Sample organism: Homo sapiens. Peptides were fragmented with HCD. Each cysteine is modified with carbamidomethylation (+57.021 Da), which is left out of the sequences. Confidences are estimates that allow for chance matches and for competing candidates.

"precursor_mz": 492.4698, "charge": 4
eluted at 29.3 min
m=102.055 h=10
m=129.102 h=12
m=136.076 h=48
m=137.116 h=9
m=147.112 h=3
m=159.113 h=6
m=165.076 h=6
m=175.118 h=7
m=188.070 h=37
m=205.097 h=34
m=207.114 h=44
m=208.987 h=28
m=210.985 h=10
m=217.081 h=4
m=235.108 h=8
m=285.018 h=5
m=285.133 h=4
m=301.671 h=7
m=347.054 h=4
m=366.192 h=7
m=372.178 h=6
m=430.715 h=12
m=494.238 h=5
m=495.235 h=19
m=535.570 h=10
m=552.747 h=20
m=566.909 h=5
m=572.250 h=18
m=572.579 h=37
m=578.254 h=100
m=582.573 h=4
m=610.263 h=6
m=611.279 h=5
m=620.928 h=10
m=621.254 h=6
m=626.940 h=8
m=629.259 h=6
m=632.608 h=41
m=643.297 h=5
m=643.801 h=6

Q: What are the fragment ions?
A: y1 +R (175.12) | y5++ (301.67) | y6++ +E (366.19) | y7++ +E (430.72) | y8++ +E (495.24) | y9++ +D (552.75) | y10++ +D (610.26) | y13+++ +RND (535.57) | y14+++ +Q (578.25) | y15+++ +Y (632.61) | b2 +AY (235.11) | a2 (207.11) | immonium E (102.06) | immonium Y (136.08)

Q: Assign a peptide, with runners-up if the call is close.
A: AYQRNDDDEEEAARER [0.99]

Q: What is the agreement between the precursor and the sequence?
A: A theoretical m/z of 492.4676 puts the error at +4.5 ppm.

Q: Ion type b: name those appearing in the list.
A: b2.

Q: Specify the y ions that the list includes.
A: y1, y5, y6, y7, y8, y9, y10, y13, y14 and y15.